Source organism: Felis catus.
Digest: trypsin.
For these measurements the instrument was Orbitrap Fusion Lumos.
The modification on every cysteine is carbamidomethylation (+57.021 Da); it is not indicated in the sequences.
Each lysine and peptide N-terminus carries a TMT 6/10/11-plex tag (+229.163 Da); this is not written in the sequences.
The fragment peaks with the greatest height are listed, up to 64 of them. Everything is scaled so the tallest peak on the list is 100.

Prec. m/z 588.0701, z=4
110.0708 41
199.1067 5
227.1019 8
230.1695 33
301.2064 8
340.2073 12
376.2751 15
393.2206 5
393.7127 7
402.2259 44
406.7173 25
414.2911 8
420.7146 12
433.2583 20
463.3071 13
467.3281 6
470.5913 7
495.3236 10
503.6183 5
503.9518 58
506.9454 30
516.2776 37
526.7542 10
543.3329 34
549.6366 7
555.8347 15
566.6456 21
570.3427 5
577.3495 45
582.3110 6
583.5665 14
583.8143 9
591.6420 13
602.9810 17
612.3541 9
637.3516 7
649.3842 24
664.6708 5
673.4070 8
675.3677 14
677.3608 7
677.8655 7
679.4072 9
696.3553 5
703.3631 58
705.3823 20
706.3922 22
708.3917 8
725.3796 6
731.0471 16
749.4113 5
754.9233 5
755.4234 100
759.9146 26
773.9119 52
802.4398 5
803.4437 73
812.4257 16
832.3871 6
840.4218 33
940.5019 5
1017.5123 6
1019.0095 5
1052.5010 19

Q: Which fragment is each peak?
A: 376.2751: y1; 463.3071: y2; 577.3495: y3; 706.3922: y4; 803.4437: y5; 402.2259: y5++; 940.5019: y6; 649.3842: y7++; 433.2583: y7+++; 755.4234: y9++; 503.9518: y9+++; 549.6366: y10+++; 602.9810: y11+++; 301.2064: b1; 414.2911: b2; 543.3329: b3; 703.3631: b4; 840.4218: b5; 420.7146: b5++; 1052.5010: b7; 526.7542: b7++; 705.3823: b8++; 470.5913: b8+++; 773.9119: b9++; 516.2776: b9+++; 591.6420: b11+++; 393.2206: y5-H2O++; 393.7127: y5-NH3++; 675.3677: a4; 812.4257: a5; 583.5665: p-H2O++++; 583.8143: p-NH3++++; 199.1067: internal-PE-CO; 227.1019: internal-PE; 467.3281: internal-KH-CO; 495.3236: internal-KH; 570.3427: internal-PDK; 110.0708: Imm-H; 230.1695: tag ion

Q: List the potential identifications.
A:
1) ALECHPDKHPENSK | near certain

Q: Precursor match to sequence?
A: m/z calculated: 588.0702. Resulting error: -0.1 ppm.